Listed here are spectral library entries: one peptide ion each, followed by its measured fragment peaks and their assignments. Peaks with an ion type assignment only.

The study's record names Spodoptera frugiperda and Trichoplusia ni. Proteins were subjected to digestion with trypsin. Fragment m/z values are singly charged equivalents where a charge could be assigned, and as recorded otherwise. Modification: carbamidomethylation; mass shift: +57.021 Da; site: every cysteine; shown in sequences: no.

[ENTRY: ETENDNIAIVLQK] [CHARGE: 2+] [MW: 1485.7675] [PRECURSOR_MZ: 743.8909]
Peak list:
129.102 : 36 y_1-H2O+, 130.086 : 30 y_1-NH3+
147.113 : 61 y_1+, 185.128 : 22 IA internal
185.165 : 27 IV-CO internal, 203.103 : 37 a_2+
213.087 : 67 b_2-H2O+, 213.160 : 25 IV internal
226.082 : 25 EN-H2O internal, 228.134 : 12 NI internal
230.077 : 22 ND internal, 231.098 : 27 b_2+
242.150 : 35 LQ internal, 244.093 : 17 EN internal
257.161 : 40 y_2-H2O+, 258.145 : 78 y_2-NH3+
275.171 : 61 y_2+, 284.197 : 41 AIV internal
299.172 : 16 NIA internal, 341.218 : 17 VLQ internal
342.130 : 16 b_3-H2O+, 343.163 : 9 DNI internal
344.120 : 12 NDN internal, 388.256 : 100 y_3+
397.281 : 19 IAIV internal, 412.256 : 15 NIAI internal
414.199 : 14 DNIA internal, 487.324 : 99 y_4+
571.197 : 24 b_5-H2O+, 600.408 : 42 y_5+
671.445 : 93 y_6+, 784.528 : 22 y_7+
798.322 : 29 b_7-H2O+, 898.574 : 19 y_8+
1013.604 : 13 y_9+, 1127.646 : 12 y_10+
END
Assignment confidence: 0.99

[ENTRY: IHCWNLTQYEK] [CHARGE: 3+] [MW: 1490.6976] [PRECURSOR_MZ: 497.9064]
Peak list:
110.072 : 74 imm. H, 129.102 : 74 y_1-H2O+
130.086 : 58 y_1-NH3+, 133.043 : 14 imm. C(cam)
136.076 : 65 imm. Y, 147.113 : 87 y_1+
159.092 : 23 imm. W, 223.156 : 18 a_2+
251.150 : 100 b_2+, 258.145 : 57 y_2-H2O+
276.155 : 36 y_2+, 356.158 : 20 b_5++
393.175 : 15 TQY internal, 411.180 : 62 b_3+
421.168 : 13 QYE internal, 439.219 : 72 y_3+
461.158 : 26 CWN internal, 549.265 : 22 y_4-H2O+
550.251 : 59 y_4-NH3+, 567.277 : 30 y_4+
569.264 : 72 a_4+, 597.260 : 19 b_4+
668.324 : 76 y_5+, 711.302 : 46 b_5+
781.410 : 15 y_6+
END
Assignment confidence: 0.99

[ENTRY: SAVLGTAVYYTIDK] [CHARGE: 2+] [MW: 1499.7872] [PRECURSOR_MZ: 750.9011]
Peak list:
129.102 : 25 y_1-H2O+, 130.086 : 10 y_1-NH3+
131.081 : 28 a_2+, 136.076 : 16 imm. Y
143.118 : 6 AV-CO internal, 147.113 : 21 y_1+
159.076 : 71 b_2+, 171.113 : 8 AV internal
185.165 : 19 VL-CO internal, 213.158 : 9 VL internal
240.134 : 13 b_3-H2O+, 244.129 : 11 y_2-H2O+
254.150 : 11 LGT-H2O internal, 258.145 : 100 b_3+
262.138 : 31 y_2+, 272.160 : 10 LGT internal
327.133 : 5 YY internal, 329.181 : 11 GTAV internal
353.220 : 8 b_4-H2O+, 371.229 : 9 b_4+
375.221 : 14 y_3+, 410.171 : 9 YYT-H2O internal
428.182 : 7 YYT internal, 476.272 : 27 y_4+
639.336 : 23 y_5+, 802.397 : 27 y_6+
901.465 : 14 y_7+, 972.502 : 11 y_8+
1073.551 : 7 y_9+, 1112.560 : 12 y_10-H2O+
1130.572 : 29 y_10+, 1243.654 : 11 y_11+
END
Assignment confidence: 0.99

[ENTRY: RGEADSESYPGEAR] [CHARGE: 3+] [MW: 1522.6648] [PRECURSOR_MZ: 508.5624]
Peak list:
112.087 : 2 imm. R-NH3, 136.076 : 100 imm. Y
155.081 : 5 PG internal, 158.092 : 4 y_1-NH3+
175.119 : 18 y_1+, 187.071 : 3 GE internal
199.071 : 6 SE-H2O internal, 217.082 : 3 SE internal
229.130 : 3 y_2-NH3+, 246.156 : 28 y_2+
284.124 : 7 PGE internal, 343.172 : 3 b_3+
355.161 : 6 PGEA internal, 375.199 : 3 y_3+
414.209 : 5 b_4+, 432.220 : 27 y_4+
512.244 : 5 y_5-NH3+, 529.273 : 47 y_5+
598.255 : 9 b_6-H2O+, 616.268 : 13 b_6+
692.336 : 7 y_6+, 717.316 : 8 a_7+
727.301 : 2 b_7-H2O+, 745.310 : 21 b_7+
779.369 : 10 y_7+, 804.347 : 13 a_8+
814.332 : 38 b_8-H2O+, 832.342 : 24 b_8+
967.411 : 14 a_9+, 995.404 : 4 b_9+
END
Assignment confidence: 0.99

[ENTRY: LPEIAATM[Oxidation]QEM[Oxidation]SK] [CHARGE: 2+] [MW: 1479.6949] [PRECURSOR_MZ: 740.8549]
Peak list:
129.102 : 11 y_1-H2O+, 130.086 : 5 y_1-NH3+
147.113 : 10 y_1+, 183.149 : 32 a_2+
211.144 : 38 b_2+, 234.145 : 10 y_2+
312.191 : 12 a_3+, 317.182 : 5 y_3-CH4SO+
322.176 : 8 b_3-H2O+, 340.186 : 100 b_3+
381.180 : 15 y_3+, 411.224 : 19 PEIA internal
425.276 : 17 a_4+, 453.268 : 14 b_4+
482.261 : 6 PEIAA internal, 510.223 : 8 y_4+
638.279 : 7 y_5+, 721.318 : 12 y_6-CH4SO+
785.315 : 7 y_6+, 822.366 : 24 y_7-CH4SO+
893.402 : 34 y_8-CH4SO+, 957.401 : 20 y_8+
964.439 : 51 y_9-CH4SO+, 1028.436 : 27 y_9+
1077.523 : 24 y_10-CH4SO+, 1141.524 : 8 y_10+
1206.568 : 14 y_11-CH4SO+, 1270.566 : 6 y_11+
1303.617 : 12 y_12-CH4SO+, 1367.618 : 8 y_12+
END
Assignment confidence: 0.99